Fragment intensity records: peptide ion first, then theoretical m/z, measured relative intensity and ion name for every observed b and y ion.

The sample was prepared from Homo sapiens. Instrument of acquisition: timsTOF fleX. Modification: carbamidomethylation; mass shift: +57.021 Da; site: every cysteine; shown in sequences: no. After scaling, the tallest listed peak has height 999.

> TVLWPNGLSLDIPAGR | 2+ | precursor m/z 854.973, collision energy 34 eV
314.21 477 b3
400.23 932 y4
500.29 999 b4
513.31 577 y5
597.34 355 b5
628.34 577 y6
741.43 278 y7
828.46 733 y8
881.49 311 b8
941.54 111 y9
968.52 377 b9
998.56 111 y10
1112.61 355 y11
1196.63 466 b11
1209.66 777 y12
1309.72 266 b12
1395.74 111 y13

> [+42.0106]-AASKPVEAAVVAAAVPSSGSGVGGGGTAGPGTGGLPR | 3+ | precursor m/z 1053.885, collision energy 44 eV
483.77 773 b10++
499.30 575 y5
533.30 509 b11++
568.82 999 b12++
604.34 594 b13++
639.86 820 b14++
689.39 990 b15++
727.87 698 y18++
754.42 490 y8
756.38 471 y19++
811.44 462 y9
867.46 443 b9
882.48 867 y10
891.94 792 y22++
941.47 528 y23++
966.53 311 b10
1065.59 113 b11
1097.56 386 y27++
1097.57 207 y13
1207.67 170 b13
1211.61 405 y15
1278.71 189 b14
1367.70 302 y17
1377.77 189 b15
1511.76 113 y19

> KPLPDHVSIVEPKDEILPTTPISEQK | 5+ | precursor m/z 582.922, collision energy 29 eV
339.24 183 b3
351.20 570 y6++
404.21 436 y3
437.74 654 b8++
491.25 352 y4
494.28 63 b9++
543.82 753 b10++
557.31 457 y10++
604.33 260 y5
608.34 697 b11++
656.87 338 b12++
678.37 155 y12++
688.38 732 b6
701.38 999 y6
787.45 267 b7
802.43 732 y7
842.95 506 b15++
874.48 492 b8
899.49 464 b16++
903.48 506 y8
956.03 528 b17++
987.56 338 b9
1000.53 464 y9
1086.63 331 b10
1215.67 359 b11
1312.73 492 b12

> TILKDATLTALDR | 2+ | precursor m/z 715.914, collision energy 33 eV
474.27 999 y4
571.34 733 b5
575.31 89 y5
642.38 403 b6
688.40 717 y6
743.43 266 b7
789.45 218 y7
860.48 266 y8
957.56 258 b9
975.51 266 y9
1103.61 379 y10
1216.69 153 y11

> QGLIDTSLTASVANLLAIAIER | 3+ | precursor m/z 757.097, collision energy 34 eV
601.37 379 y5
628.33 999 b6
672.40 519 y6
785.49 779 y7
828.45 979 b8
1012.61 919 y9

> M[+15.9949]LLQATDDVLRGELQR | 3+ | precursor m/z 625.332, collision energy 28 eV
261.13 357 b2
374.21 344 b3
485.79 457 y8++
502.27 203 b4
543.31 136 y9++
545.30 154 y4
573.31 203 b5
600.82 457 y10++
602.33 50 y5
636.83 307 b11++
651.34 570 y11++
665.35 41 b12++
686.86 430 y12++
750.89 999 y13++
807.43 606 y14++
863.98 321 y15++

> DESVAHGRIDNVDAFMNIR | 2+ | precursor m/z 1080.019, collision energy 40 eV
402.25 441 y3
852.40 585 b8
965.48 864 b9
965.49 486 y8
1079.53 675 y9
1080.51 999 b10
1194.55 378 b11
1194.56 225 y10
1293.62 387 b12
1307.64 306 y11

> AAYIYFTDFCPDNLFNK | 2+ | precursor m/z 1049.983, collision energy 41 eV
408.22 666 y3
419.23 613 b4
582.29 413 b5
729.36 999 b6
750.38 706 y6
830.41 693 b7
847.43 266 y7
945.44 599 b8
1007.46 599 y8
1154.53 573 y9
1252.53 400 b10
1269.56 440 y10
1370.60 453 y11
1680.74 426 y13